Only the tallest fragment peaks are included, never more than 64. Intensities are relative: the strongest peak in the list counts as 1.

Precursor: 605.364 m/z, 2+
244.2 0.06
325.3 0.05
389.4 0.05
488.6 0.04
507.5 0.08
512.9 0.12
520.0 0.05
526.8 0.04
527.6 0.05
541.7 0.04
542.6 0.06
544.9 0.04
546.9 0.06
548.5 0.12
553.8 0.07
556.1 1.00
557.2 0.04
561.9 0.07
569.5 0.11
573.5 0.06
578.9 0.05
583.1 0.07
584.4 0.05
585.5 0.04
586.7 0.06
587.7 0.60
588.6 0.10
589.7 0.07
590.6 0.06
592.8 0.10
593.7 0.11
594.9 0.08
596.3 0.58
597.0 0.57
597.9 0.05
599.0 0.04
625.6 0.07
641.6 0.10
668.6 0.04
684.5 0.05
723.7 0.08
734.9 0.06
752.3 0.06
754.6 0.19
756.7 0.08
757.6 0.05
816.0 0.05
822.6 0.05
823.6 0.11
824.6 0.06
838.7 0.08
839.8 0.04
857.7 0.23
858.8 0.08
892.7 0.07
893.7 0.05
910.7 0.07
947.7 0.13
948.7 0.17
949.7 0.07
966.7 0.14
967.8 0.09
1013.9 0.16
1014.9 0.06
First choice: VPGVTDVGLKPK [99%]
Mods: none; Formula: C55H96N14O16; Matched intensity: 42%; Bonds covered: 8 of 11; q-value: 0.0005; Residues whose order the peaks leave open: G3-V4, G8-L9, P11-K12
Interpreted peaks:
507.5	y10 2+
542.6	y5
556.1	y11 2+
569.5	b6
596.3	parent-H2O 2+
641.6	y6
668.6	b7
756.7	y7
757.6	y7 13C
838.7	b9
857.7	y8
858.8	y8 13C
948.7	b10-H2O
966.7	b10
967.8	b10 13C
1013.9	y10
1014.9	y10 13C

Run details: The sample derives from Selaginella moellendorffii. Recorded for this sample: run type: fraction series; material: green tissue; extract: native protein extract, size exclusion chromatography; fraction: SEC fraction 23. The proteins underwent trypsin digestion. The instrument was Orbitrap Fusion Lumos. Expect fragment mass errors of up to 0.5 m/z.